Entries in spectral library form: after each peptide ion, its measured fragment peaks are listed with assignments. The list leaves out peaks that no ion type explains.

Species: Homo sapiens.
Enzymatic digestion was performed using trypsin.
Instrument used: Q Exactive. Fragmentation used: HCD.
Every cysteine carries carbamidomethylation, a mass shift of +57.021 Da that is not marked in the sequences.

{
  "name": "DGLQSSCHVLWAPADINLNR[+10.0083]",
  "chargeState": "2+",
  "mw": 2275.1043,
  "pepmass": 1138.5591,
  "ions": {"101.07": [82, "imm. Q"], "110.07": [127, "imm. H"], "185.13": [190, "y1"], "237.13": [63, "int HV"], "286.14": [86, "b3"], "299.17": [66, "y2"], "397.17": [59, "int CHV"], "412.25": [64, "y3"], "414.20": [69, "b4"], "526.30": [133, "y4"], "639.38": [622, "y5"], "754.40": [95, "y6"], "857.36": [214, "a8"], "885.35": [413, "b8"], "922.50": [1000, "y8"], "956.42": [228, "a9"], "984.42": [375, "b9"], "993.53": [670, "y9"], "1081.04": [60, "y19(2+)"], "1097.50": [326, "b10"], "1130.04": [83, "prec-NH3(2+)"], "1179.61": [520, "y10"], "1283.58": [141, "b11"], "1292.70": [622, "y11"], "1354.61": [224, "b12"], "1391.76": [205, "y12"], "1528.84": [88, "y13"]}
}
Confidence: very high, 99%

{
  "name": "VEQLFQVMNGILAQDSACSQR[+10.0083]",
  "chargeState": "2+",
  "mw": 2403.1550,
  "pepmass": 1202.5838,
  "ions": {"101.07": [417, "imm. Q"], "120.08": [253, "imm. F"], "185.13": [246, "y1"], "201.12": [115, "a2"], "214.15": [122, "int QL-CO"], "229.12": [247, "b2"], "240.10": [115, "int EQ-H2O"], "242.15": [161, "int QL"], "258.11": [221, "int EQ"], "261.16": [109, "int LF"], "276.13": [313, "int FQ"], "353.18": [182, "int EQL-H2O"], "357.18": [1000, "b3"], "371.19": [149, "int EQL"], "375.20": [140, "int FQV"], "389.22": [285, "int QLF"], "400.22": [224, "y3"], "442.27": [122, "a4"], "470.26": [331, "b4"], "488.29": [102, "int LFQV"], "560.25": [204, "y4"], "599.32": [170, "b5-H2O"], "617.33": [253, "b5"], "631.29": [127, "y5"], "718.31": [641, "y6"], "728.37": [103, "b6-NH3"], "745.38": [278, "b6"], "833.34": [321, "y7"], "844.46": [196, "b7"], "961.40": [385, "y8"], "1032.44": [754, "y9"], "1145.52": [738, "y10"], "1258.60": [139, "y11"], "1315.63": [406, "y12"], "1429.67": [351, "y13"], "1560.71": [481, "y14"], "1659.78": [210, "y15"], "1787.83": [96, "y16"]}
}
Confidence: very high, 99%

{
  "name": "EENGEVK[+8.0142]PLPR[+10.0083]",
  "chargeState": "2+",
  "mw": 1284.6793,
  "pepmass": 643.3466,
  "ions": {"102.06": [194, "a1"], "172.07": [62, "int NG"], "185.13": [138, "y1"], "231.10": [167, "a2"], "236.18": [56, "int VK[+8.0142]"], "241.08": [143, "b2-H2O"], "259.09": [106, "b2"], "282.18": [198, "y2"], "301.11": [121, "int ENG"], "355.12": [98, "b3-H2O"], "412.14": [141, "b4-H2O"], "457.28": [79, "y8(2+)"], "492.32": [1000, "y4"], "514.30": [165, "y9(2+)"], "541.19": [55, "b5-H2O"], "628.42": [343, "y5"], "634.34": [146, "prec-H2O(2+)"], "727.49": [304, "y6"], "856.53": [65, "y7"], "913.56": [189, "y8"], "1027.60": [165, "y9"]}
}
Confidence: very high, 99%